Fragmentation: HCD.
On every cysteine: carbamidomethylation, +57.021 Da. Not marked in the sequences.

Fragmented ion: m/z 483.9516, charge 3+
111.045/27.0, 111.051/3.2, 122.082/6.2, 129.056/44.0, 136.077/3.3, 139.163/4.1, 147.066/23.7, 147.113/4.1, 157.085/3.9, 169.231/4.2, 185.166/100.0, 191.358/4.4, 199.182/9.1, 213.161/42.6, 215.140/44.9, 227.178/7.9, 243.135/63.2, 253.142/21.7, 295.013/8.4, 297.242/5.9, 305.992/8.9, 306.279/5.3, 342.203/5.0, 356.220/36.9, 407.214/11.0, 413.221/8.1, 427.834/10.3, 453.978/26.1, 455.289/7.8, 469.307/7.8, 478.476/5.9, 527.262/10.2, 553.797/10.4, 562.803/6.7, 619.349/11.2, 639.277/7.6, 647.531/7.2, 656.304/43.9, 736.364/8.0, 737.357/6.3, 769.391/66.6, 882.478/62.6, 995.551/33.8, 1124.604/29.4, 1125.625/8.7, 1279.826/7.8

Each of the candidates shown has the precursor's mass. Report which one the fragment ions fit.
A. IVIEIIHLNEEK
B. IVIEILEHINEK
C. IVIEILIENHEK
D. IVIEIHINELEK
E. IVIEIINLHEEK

Final answer: C, IVIEILIENHEK. b and y ions that find a matching peak: 9 for A, 9 for B, 12 for C, 8 for D and 9 for E.

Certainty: 0.99
Peak annotations:
  147.11 y(1)
  413.22 y(3)
  527.26 y(4)
  656.30 y(5)
  769.39 y(6)
  882.48 y(7)
  995.55 y(8)
  1124.60 y(9)
  562.80 y(9)(2+)
  619.35 y(10)(2+)
  213.16 b(2)
  455.29 b(4)
  639.28 y(5)-NH3
  553.80 y(9)-H2O(2+)
  185.17 a(2)
  199.18 int(IL-CO)
  215.14 int(IE-CO)
  227.18 int(IL)
  243.14 int(IE)
  342.20 int(VIE)
  356.22 int(IEI)
  469.31 int(IEIL)